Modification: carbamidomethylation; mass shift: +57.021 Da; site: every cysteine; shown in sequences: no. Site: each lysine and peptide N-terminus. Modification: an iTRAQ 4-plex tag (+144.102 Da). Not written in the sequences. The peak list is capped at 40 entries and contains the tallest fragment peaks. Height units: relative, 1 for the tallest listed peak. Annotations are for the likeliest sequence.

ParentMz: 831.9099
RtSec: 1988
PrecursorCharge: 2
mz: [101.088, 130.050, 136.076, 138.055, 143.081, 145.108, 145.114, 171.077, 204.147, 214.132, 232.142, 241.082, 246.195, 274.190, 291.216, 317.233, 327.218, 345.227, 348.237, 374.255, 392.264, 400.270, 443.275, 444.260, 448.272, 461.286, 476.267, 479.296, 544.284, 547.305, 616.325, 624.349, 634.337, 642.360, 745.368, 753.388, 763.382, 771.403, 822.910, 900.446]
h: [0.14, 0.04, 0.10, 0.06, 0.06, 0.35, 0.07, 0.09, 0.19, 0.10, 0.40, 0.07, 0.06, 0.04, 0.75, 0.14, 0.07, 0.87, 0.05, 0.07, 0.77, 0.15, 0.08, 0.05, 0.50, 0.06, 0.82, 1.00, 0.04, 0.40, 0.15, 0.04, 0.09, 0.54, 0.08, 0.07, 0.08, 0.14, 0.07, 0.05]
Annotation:
- y3, 479.296
- b2, 345.227
- b3, 476.267
- y2, 392.264
- y1, 291.216
- y4, 642.360
- a3, 448.272
- b1, 232.142
- b4, 547.305
- whole tag, 145.108
- a1, 204.147
- b5-H2O, 616.325
- y5, 771.403
- a2, 317.233
- immonium Y, 136.076
- b5, 634.337
- b6, 763.382
- b6-H2O, 745.368
- prec-H2O++, 822.910
- y5-H2O, 753.388
- y2-H2O, 374.255
- b2-H2O, 327.218
- y3-H2O, 461.286
- y6, 900.446
- y1-NH3, 274.190
- y4-H2O, 624.349
Best candidate: SLMASEEEYSTK - almost certain
Mass error: -0.6 ppm; Explained intensity: 88%; Cleavages seen: 11 of 11; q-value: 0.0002; Order not fixed by the main ion series: none

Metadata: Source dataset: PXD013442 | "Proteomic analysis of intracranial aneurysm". Taxonomy: Homo sapiens. Experimental condition: material: brain vessel tissue; groups in itraq mix: control and three intracranial aneurysm subgroups (pooled). The peptides result from digestion with trypsin. Measured on LTQ Orbitrap (HCD).